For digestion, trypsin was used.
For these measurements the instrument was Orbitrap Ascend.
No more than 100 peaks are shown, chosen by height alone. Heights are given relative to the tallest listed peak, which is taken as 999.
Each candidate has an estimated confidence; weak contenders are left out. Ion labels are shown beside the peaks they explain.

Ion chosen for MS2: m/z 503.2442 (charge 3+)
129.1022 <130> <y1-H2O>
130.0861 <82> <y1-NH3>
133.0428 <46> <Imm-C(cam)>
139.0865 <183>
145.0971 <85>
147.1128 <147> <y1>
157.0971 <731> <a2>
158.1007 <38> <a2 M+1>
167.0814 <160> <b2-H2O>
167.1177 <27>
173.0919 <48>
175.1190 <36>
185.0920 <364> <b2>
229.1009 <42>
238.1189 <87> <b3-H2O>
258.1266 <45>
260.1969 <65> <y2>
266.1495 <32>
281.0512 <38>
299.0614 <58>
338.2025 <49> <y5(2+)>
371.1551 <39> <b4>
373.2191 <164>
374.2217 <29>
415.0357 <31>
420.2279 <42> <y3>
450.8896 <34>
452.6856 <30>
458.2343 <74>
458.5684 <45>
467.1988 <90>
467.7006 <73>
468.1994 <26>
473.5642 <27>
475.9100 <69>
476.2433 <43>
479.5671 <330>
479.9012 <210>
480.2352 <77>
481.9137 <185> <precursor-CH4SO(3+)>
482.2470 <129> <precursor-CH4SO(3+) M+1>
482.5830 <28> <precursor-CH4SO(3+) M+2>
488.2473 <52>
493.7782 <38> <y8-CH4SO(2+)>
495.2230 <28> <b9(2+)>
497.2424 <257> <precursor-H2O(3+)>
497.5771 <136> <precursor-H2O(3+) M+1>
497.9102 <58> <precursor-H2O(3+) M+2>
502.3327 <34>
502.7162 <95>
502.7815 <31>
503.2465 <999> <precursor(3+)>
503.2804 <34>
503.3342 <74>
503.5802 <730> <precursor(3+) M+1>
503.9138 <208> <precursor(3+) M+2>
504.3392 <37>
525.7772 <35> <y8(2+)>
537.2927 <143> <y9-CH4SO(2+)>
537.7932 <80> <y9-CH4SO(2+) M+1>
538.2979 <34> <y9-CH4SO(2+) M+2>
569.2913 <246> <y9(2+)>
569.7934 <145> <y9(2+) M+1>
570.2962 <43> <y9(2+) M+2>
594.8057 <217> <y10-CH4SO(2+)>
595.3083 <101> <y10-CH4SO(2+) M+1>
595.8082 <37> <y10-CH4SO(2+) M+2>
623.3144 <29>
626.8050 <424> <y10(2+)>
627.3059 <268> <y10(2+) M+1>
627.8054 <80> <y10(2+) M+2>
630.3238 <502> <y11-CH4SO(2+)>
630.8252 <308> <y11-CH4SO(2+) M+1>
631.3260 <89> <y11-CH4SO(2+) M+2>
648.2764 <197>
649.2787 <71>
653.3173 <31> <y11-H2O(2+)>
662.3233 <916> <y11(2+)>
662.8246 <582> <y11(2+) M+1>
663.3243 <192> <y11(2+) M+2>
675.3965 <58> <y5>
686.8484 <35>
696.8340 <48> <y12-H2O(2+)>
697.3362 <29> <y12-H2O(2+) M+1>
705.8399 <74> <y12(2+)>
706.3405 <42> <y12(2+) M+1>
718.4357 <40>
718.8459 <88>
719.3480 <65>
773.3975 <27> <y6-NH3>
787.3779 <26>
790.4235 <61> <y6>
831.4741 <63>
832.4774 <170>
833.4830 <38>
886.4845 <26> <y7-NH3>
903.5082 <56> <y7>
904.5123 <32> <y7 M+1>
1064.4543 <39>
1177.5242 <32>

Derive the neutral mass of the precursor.
1506.711 Da, found by subtracting 1.00728 from the m/z and multiplying the difference by 3.

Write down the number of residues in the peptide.
13 amino acid residues.

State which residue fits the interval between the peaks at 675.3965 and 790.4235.
They sit 115.0270 apart, and that matches aspartate (D) (residue mass 115.0269).

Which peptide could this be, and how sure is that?
* (+26.02)-ASADSM(+15.99)IDRVC(+57.02)IK (85%)
* another sequence or form (15%)

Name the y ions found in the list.
y1, y2, y3, y5, y6, y7, y8, y9, y10, y11 and y12.

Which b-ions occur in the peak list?
b2, b4 and b9.